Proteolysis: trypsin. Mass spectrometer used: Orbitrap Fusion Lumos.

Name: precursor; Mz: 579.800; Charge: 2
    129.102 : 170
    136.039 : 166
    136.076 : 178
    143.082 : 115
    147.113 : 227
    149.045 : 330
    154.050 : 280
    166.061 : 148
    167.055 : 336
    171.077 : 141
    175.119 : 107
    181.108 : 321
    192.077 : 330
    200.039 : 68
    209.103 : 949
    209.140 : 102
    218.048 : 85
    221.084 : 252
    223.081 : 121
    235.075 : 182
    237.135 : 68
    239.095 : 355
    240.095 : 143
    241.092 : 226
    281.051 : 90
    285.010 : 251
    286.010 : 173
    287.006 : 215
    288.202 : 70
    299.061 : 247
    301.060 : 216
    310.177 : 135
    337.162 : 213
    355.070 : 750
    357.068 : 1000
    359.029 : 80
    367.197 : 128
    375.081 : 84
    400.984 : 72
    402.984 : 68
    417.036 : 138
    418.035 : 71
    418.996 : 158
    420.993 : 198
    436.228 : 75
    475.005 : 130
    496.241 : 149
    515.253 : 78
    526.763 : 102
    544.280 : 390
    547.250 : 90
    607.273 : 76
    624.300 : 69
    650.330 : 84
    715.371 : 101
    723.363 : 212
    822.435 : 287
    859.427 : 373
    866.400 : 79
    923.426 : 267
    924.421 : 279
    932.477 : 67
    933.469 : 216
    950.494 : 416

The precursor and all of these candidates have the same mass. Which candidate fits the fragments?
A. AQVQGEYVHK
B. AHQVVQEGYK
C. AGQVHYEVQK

AHQVVQEGYK, listed as B. Series b and y, matched ions: 2 for A, 12 for B and 2 for C.

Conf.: confident
Identified fragments: 129.10 -> y1-H2O; 136.08 -> Imm-Y; 147.11 -> y1; 181.11 -> a2; 209.10 -> b2; 310.18 -> y2; 337.16 -> b3; 367.20 -> y3; 436.23 -> b4; 496.24 -> y4; 544.28 -> y9^2+; 607.27 -> y5-NH3; 624.30 -> y5; 723.36 -> y6; 822.44 -> y7; 932.48 -> y8-H2O; 933.47 -> y8-NH3; 950.49 -> y8